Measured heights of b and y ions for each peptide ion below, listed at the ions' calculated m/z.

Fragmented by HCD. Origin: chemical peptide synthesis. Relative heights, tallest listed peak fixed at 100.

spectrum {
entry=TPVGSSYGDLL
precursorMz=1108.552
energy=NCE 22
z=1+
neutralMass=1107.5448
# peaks
picco 977.457: 100 b_10 / picco 864.373: 60 b_9 / picco 811.383: 24 y_8
picco 692.325: 23 b_7 / picco 529.262: 13 b_6 / picco 749.346: 12 b_8
picco 910.452: 10 y_9 / picco 442.230: 9 b_5 / picco 1007.504: 8 y_10
picco 667.330: 7 y_6 / picco 754.362: 5 y_7 / picco 580.298: 5 y_5
picco 355.198: 2 b_4 / picco 298.176: 1 b_3 / picco 199.108: 1 b_2
}

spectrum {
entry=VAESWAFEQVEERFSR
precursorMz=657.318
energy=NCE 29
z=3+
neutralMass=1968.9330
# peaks
picco 900.421: 100 y_14^2 / picco 835.900: 74 y_13^2 / picco 699.344: 74 y_11^2
picco 792.384: 52 y_12^2 / picco 935.940: 51 y_15^2 / picco 663.826: 41 y_10^2
picco 171.113: 39 b_2 / picco 590.291: 16 y_9^2 / picco 525.770: 10 y_8^2
picco 300.155: 9 b_3 / picco 175.119: 4 y_1 / picco 387.187: 4 b_4
picco 565.320: 3 y_4 / picco 694.363: 3 y_5 / picco 461.741: 2 y_7^2
picco 347.685: 2 y_5^2 / picco 573.267: 2 b_5
}

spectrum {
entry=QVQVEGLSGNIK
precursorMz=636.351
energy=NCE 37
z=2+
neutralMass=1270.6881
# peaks
picco 518.293: 100 y_5 / picco 688.399: 97 y_7 / picco 228.134: 86 b_2
picco 817.441: 83 y_8 / picco 431.261: 56 y_4 / picco 916.510: 48 y_9
picco 147.113: 39 y_1 / picco 356.193: 37 b_3 / picco 260.197: 31 y_2
picco 374.240: 23 y_3 / picco 1044.568: 21 y_10 / picco 631.377: 18 y_6
picco 455.261: 4 b_4 / picco 1143.637: 3 y_11 / picco 641.325: 2 b_6
picco 754.409: 1 b_7 / picco 584.304: 1 b_5 / picco 1125.590: 1 b_11
}

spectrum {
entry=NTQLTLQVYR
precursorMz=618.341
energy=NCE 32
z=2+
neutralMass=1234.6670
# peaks
picco 779.441: 100 y_6 / picco 892.525: 81 y_7 / picco 1020.584: 42 y_8
picco 678.393: 35 y_5 / picco 565.309: 33 y_4 / picco 216.098: 19 b_2
picco 344.156: 19 b_3 / picco 338.182: 16 y_2 / picco 437.251: 16 y_3
picco 175.119: 13 y_1 / picco 457.241: 6 b_4 / picco 558.288: 2 b_5
picco 339.700: 1 y_5^2 / picco 1121.631: 1 y_9 / picco 390.224: 1 y_6^2
picco 510.795: 1 y_8^2 / picco 671.372: 1 b_6
}

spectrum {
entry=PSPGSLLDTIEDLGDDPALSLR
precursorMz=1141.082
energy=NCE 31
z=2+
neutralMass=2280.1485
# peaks
picco 656.409: 100 y_6 / picco 1300.638: 24 y_12 / picco 943.484: 20 y_9
picco 771.436: 20 y_7 / picco 1056.568: 18 y_10 / picco 1171.595: 13 y_11
picco 1514.770: 13 y_14 / picco 375.235: 11 y_3 / picco 767.393: 10 b_8
picco 1413.722: 10 y_13 / picco 1629.797: 10 y_15 / picco 1625.754: 7 b_16
picco 1225.595: 7 b_12 / picco 175.119: 6 y_1 / picco 868.441: 5 b_9
picco 652.366: 5 b_7 / picco 981.525: 4 b_10 / picco 185.092: 4 b_2
picco 539.282: 4 b_6 / picco 886.463: 4 y_8 / picco 1742.881: 3 y_16
picco 1110.568: 3 b_11 / picco 488.319: 3 y_4 / picco 288.203: 3 y_2
picco 1510.727: 2 b_15 / picco 339.166: 2 b_4 / picco 1338.679: 2 b_13
}

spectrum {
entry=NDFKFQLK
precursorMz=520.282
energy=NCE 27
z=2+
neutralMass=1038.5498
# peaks
picco 405.747: 100 y_6^2 / picco 535.324: 100 y_4 / picco 810.487: 80 y_6
picco 230.077: 70 b_2 / picco 663.419: 59 y_5 / picco 463.261: 56 y_7^2
picco 147.113: 42 y_1 / picco 377.146: 32 b_3 / picco 260.197: 27 y_2
picco 780.367: 22 b_6 / picco 893.452: 18 b_7 / picco 388.255: 14 y_3
picco 925.514: 14 y_7 / picco 652.309: 7 b_5 / picco 505.241: 4 b_4
picco 332.213: 3 y_5^2 / picco 390.687: 3 b_6^2
}

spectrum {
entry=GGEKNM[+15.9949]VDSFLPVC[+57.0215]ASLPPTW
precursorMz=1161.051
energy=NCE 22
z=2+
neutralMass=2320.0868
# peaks
picco 500.250: 100 y_4 / picco 1194.546: 24 b_11 / picco 1127.555: 20 y_10
picco 1821.851: 6 b_17 / picco 1081.462: 5 b_10 / picco 1240.639: 5 y_11
picco 931.434: 5 y_8 / picco 847.361: 4 b_8 / picco 1059.006: 4 b_20^2
picco 613.334: 3 y_5 / picco 911.429: 1 b_17^2 / picco 1390.667: 1 b_13
picco 771.404: 1 y_7 / picco 959.956: 1 b_18^2 / picco 1039.508: 1 y_18^2
picco 732.334: 1 b_7 / picco 934.393: 1 b_9 / picco 403.198: 1 y_3
picco 633.266: 1 b_6
}

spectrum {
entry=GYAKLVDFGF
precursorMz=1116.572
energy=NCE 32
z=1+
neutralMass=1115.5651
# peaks
picco 533.308: 100 b_5 / picco 632.377: 64 b_6 / picco 747.404: 30 b_7
picco 420.224: 29 b_4 / picco 221.092: 24 b_2 / picco 292.129: 22 b_3
picco 894.472: 21 b_8 / picco 825.451: 14 y_7 / picco 951.493: 7 b_9
picco 896.488: 7 y_8 / picco 697.356: 4 y_6 / picco 370.176: 3 y_3
picco 223.108: 2 y_2 / picco 166.086: 2 y_1
}

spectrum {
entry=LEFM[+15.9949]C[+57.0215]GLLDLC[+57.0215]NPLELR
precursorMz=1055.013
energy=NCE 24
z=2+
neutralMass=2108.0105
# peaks
picco 1129.567: 100 y_9 / picco 933.949: 91 y_15^2 / picco 627.382: 73 y_5
picco 1242.651: 65 y_10 / picco 901.456: 61 y_7 / picco 867.374: 55 b_7
picco 1014.540: 55 y_8 / picco 980.458: 54 b_8 / picco 741.425: 50 y_6
picco 288.203: 44 y_2 / picco 1095.485: 33 b_9 / picco 175.119: 27 y_1
picco 417.246: 25 y_3 / picco 860.415: 24 y_14^2 / picco 537.238: 23 b_4
picco 1412.757: 23 y_12 / picco 1208.569: 21 b_10 / picco 1482.643: 19 b_12
picco 1572.787: 16 y_13 / picco 754.290: 14 b_6 / picco 1368.600: 13 b_11
picco 697.268: 11 b_5 / picco 1355.735: 10 y_11 / picco 390.202: 7 b_3
picco 1821.822: 6 b_15 / picco 998.470: 3 y_16^2 / picco 1692.779: 2 b_14
picco 530.330: 2 y_4 / picco 786.897: 2 y_13^2
}

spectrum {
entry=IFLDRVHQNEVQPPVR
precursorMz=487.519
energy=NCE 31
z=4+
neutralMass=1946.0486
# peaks
picco 468.293: 100 y_4 / picco 626.825: 91 b_10^2 / picco 371.240: 27 y_3
picco 562.304: 23 b_9^2 / picco 676.359: 20 b_11^2 / picco 234.650: 13 y_4^2
picco 175.119: 13 y_1 / picco 596.352: 12 y_5 / picco 881.499: 9 b_7
picco 505.283: 9 b_8^2 / picco 261.160: 8 b_2 / picco 418.219: 6 b_10^3
picco 744.440: 4 b_6 / picco 1009.558: 4 b_8 / picco 645.372: 3 b_5
picco 740.389: 2 b_12^2 / picco 186.124: 2 y_3^2 / picco 274.187: 2 y_2
picco 441.253: 2 b_7^2 / picco 375.205: 2 b_9^3 / picco 787.413: 1 y_13^2
picco 611.995: 1 y_15^3 / picco 562.973: 1 y_14^3
}

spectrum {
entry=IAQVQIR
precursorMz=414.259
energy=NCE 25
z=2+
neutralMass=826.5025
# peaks
picco 643.389: 100 y_5 / picco 714.426: 76 y_6 / picco 515.330: 49 y_4
picco 313.187: 42 b_3 / picco 185.128: 32 b_2 / picco 416.262: 21 y_3
picco 322.198: 12 y_5^2 / picco 175.119: 11 y_1 / picco 288.203: 7 y_2
picco 357.716: 7 y_6^2 / picco 412.255: 2 b_4 / picco 540.314: 1 b_5
}

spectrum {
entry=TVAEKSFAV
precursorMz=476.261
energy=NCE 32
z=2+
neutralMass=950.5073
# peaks
picco 751.398: 100 y_7 / picco 201.123: 72 b_2 / picco 551.319: 31 y_5
picco 118.086: 31 y_1 / picco 680.361: 16 y_6 / picco 189.123: 14 y_2
picco 272.160: 9 b_3 / picco 850.467: 4 y_8 / picco 834.436: 3 b_8
picco 336.192: 3 y_3 / picco 382.203: 3 b_7^2
}

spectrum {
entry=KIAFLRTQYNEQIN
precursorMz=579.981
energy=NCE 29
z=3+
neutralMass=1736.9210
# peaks
picco 746.899: 100 b_12^2 / picco 133.061: 57 y_1 / picco 682.870: 43 b_11^2
picco 618.348: 28 b_10^2 / picco 803.441: 15 b_13^2 / picco 246.145: 12 y_2
picco 561.327: 11 b_9^2 / picco 479.795: 9 b_8^2 / picco 242.186: 3 b_2
picco 1364.732: 2 b_11 / picco 958.583: 2 b_8 / picco 460.292: 2 b_4
picco 313.223: 2 b_3 / picco 1121.647: 2 b_9 / picco 573.376: 1 b_5
picco 365.242: 1 b_6^2
}

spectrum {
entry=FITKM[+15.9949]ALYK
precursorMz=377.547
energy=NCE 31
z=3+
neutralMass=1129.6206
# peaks
picco 147.113: 100 y_1 / picco 435.741: 20 y_7^2 / picco 310.176: 20 y_2
picco 385.217: 18 y_6^2 / picco 641.333: 14 y_5 / picco 494.297: 12 y_4
picco 769.428: 9 y_6
}